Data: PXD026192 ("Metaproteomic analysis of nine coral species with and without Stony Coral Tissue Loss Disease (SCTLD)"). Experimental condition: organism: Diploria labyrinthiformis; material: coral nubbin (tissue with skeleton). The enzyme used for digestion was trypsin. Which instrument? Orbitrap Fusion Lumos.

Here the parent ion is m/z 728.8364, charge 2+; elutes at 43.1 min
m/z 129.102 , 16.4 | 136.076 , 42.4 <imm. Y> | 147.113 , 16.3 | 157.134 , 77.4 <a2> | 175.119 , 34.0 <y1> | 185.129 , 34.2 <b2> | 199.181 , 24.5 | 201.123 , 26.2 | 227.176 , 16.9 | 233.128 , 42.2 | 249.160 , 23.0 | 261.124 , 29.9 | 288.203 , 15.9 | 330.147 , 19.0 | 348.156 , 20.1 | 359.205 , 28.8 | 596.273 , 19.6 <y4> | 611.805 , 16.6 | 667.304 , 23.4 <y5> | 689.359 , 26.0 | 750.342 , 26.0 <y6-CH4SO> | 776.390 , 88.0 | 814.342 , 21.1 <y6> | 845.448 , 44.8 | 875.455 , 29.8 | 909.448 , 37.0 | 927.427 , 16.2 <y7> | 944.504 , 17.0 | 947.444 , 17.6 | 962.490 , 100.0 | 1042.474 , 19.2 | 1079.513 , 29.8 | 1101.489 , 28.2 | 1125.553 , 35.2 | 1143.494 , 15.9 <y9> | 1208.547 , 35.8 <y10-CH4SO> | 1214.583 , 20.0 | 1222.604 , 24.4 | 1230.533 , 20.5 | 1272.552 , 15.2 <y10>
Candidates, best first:
* AIETDIM[+15.9949]AYEER, probability 99%
Monoisotopic mass: 1455.6552 Da | Mass error: +2.1 ppm | Intensity explained: 30% | Cleavages seen: 7 of 11 | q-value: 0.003 | Measured neutral mass: 1455.658 Da | Termini: one end was not made by the enzyme